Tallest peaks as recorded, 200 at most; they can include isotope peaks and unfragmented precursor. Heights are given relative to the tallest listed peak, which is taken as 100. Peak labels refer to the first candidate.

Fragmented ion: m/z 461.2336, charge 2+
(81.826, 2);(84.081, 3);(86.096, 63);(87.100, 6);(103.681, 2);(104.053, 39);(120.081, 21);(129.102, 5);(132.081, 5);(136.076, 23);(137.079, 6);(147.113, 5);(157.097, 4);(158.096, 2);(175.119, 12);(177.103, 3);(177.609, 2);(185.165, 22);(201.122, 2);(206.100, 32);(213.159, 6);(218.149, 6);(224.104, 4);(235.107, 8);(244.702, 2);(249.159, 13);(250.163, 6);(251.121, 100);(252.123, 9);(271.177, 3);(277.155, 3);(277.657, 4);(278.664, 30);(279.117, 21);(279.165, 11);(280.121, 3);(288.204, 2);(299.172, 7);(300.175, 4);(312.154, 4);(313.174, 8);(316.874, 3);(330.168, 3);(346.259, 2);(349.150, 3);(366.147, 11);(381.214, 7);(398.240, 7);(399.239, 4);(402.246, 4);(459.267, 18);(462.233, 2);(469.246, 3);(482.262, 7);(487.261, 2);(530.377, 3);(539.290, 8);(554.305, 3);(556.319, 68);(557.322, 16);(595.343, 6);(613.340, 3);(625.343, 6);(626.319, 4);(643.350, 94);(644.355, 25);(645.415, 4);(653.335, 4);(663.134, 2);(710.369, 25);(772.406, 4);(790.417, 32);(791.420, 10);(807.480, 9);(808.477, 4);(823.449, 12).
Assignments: 86.10 = immonium L/I; 87.10 = immonium L/I+i; 104.05 = immonium M; 120.08 = immonium F; 175.12 = y1; 235.11 = int(FS); 251.12 = a2; 252.12 = a2+i; 271.18 = y2-NH3; 278.66 = y5²⁺; 279.12 = b2; 279.17 = y5²⁺+i; 280.12 = b2+i; 288.20 = y2; 313.17 = y6-H2O²⁺; 366.15 = b3; 402.25 = y3; 459.27 = y4; 539.29 = y5-NH3; 556.32 = y5; 557.32 = y5+i; 625.34 = y6-H2O; 626.32 = y6-NH3; 643.35 = y6; 644.36 = y6+i; 772.41 = y7-H2O; 790.42 = y7; 791.42 = y7+i
Peptide call: MFSPGNLR [0.99]
Elemental formula: C40H64N12O11S | Precursor error: -1.3 ppm | Intensity explained: 68% | Bonds covered: 7 of 7 | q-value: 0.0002 | Residues the ladder does not order: none
Another precursor seems to contribute: VLDITYAK [z=2] - 147.11 = y1; 213.16 = b2; 218.15 = y2; 381.21 = y3; 482.26 = y4; 595.34 = y5; 710.37 = y6

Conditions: The sample derives from Arabidopsis thaliana. Sample details: material: seedlings; time: 1 week old; genotype: wild type; treatment: GFP-Trap pull-down; extract: GFP-Trap immunoprecipitate, on-bead digest. The peptides come from proteins digested with trypsin. The fragmentation method was HCD, and the measurements were made on Orbitrap Eclipse.